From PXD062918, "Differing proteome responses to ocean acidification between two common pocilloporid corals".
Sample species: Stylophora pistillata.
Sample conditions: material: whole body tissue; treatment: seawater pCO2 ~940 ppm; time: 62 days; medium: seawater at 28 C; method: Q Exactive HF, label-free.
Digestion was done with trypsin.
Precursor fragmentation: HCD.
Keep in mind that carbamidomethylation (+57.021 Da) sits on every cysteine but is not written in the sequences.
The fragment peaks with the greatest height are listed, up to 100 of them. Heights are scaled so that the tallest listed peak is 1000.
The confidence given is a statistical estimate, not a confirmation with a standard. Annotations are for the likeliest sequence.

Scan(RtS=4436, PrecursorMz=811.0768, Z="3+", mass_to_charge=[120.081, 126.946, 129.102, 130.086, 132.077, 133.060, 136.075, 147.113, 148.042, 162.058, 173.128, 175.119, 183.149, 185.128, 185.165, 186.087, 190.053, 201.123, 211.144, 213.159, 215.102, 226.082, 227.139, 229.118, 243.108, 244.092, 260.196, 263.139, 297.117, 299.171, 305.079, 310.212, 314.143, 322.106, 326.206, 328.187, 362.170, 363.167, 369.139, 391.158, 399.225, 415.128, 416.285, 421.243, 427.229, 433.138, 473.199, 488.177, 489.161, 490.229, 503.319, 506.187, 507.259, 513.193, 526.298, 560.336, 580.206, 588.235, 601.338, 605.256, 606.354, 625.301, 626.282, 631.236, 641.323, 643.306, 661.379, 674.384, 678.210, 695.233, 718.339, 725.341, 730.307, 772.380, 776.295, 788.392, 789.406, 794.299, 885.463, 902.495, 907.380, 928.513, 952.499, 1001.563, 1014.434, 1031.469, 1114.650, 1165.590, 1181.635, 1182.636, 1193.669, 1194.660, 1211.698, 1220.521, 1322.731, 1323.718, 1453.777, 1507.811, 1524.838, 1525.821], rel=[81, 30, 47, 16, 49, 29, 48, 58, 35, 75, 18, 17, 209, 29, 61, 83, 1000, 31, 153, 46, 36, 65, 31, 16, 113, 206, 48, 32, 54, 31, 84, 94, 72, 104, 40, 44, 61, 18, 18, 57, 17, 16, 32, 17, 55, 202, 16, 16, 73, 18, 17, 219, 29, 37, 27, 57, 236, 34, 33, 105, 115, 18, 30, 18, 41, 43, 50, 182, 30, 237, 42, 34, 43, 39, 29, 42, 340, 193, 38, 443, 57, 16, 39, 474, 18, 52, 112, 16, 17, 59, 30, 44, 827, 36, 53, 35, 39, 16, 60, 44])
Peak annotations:
ion	m/z
y1	147.113
y2	260.196
y4	416.285
y5	503.319
y6	560.336
y7	674.384
y8	789.406
y9	902.495
y10	1001.563
y11	1114.650
y12	1211.698
y12²⁺	606.354
y15	1524.838
b1	190.053
b2	305.079
b3	433.138
b4	580.206
b5	695.233
b6	794.299
b7	907.380
b10	1220.521
y1-H2O	129.102
y1-NH3	130.086
y8-NH3	772.380
y9-NH3	885.463
y12-NH3	1194.660
y13-NH3	1322.731
y13-H2O²⁺	661.379
y15-NH3	1507.811
b3-CH4SO	369.139
b3-H2O	415.128
b5-CH4SO	631.236
b5-NH3	678.210
b6-CH4SO	730.307
b6-H2O	776.295
a1	162.058
int. PI-CO	183.149
int. IA	185.128
int. VI-CO	185.165
int. AN	186.087
int. ID-CO	201.123
int. PI	211.144
int. VI	213.159
int. DV	215.102
int. ID	229.118
int. NQ	243.108
int. DQ	244.092
int. IAN	299.171
int. PIV	310.212
int. ANQ	314.143
int. DVI	328.187
int. FDV	362.170
int. DQF	391.158
int. DVIA	399.225
int. IANQ	427.229
int. QFDV	490.229
int. DQFD	506.187
imm(F)	120.081
Top candidate: (ac)-M(ox)DQFDVIANQPIVIDNGSGVIK
Confidence in the match: very strong
Modifications: acetylation on the N-terminus and oxidation on M1
Elemental formula: C106H171N27O36S
Theoretical neutral mass: 2430.2101 Da
Error: -0.6 ppm
Explained intensity: 82%
Cleavages seen: 18 of 21
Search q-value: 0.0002
Protein: Alpha-centractin (Actr1a, A0A2B4SVY6)
Residues: 1-22
Protein's organism: Stylophora pistillata
Precursor neutral mass: 2430.209 Da